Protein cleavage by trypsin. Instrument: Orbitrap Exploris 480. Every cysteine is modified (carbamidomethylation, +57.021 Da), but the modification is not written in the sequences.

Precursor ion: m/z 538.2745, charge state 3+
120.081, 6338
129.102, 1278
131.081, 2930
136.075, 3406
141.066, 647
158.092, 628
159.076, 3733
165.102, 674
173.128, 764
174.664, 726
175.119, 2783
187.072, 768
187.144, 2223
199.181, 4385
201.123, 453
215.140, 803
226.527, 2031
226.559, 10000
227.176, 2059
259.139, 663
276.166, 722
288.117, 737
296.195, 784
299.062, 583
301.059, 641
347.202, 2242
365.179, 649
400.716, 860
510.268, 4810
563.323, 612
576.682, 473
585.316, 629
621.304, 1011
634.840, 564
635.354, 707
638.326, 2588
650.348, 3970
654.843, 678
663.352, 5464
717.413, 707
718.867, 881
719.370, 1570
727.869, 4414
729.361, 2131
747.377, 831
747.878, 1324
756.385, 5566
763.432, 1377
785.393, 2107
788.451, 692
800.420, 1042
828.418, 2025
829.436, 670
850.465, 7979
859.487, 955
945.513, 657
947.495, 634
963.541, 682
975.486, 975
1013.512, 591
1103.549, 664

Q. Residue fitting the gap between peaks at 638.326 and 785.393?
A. The spacing comes out at 147.067. That corresponds to phenylalanine (F), residue mass 147.068.

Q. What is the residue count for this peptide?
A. Its length is 14 residues.

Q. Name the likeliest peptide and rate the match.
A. TGEGVREVFQYATR
Probability: 99%
Not ruled out: none in contention

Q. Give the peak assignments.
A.
imm. F	120.081
a2	131.081
imm. Y	136.075
b2-H2O	141.066
y1-NH3	158.092
b2	159.076
y3-H2O++	165.102
y1	175.119
int. GE	187.072
y2-NH3	259.139
y2	276.166
b3	288.117
y3	347.202
b7++	365.179
y4	510.268
y5-NH3	621.304
y10++	634.840
y5	638.326
y11-NH3++	654.843
y11++	663.352
y12-H2O++	718.867
y12++	727.869
b7	729.361
y13-H2O++	747.377
y13-NH3++	747.878
y13++	756.385
y6	785.393
a8	800.420
b8	828.418
a9	947.495
b9	975.486
y8	1013.512
b10	1103.549

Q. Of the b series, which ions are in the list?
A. b2, b3, b7, b8, b9 and b10.

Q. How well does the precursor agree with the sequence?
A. The theoretical m/z is 538.2741, which gives an error of +0.7 ppm.

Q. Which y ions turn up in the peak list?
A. y1, y2, y3, y4, y5, y6, y8, y10, y11, y12 and y13.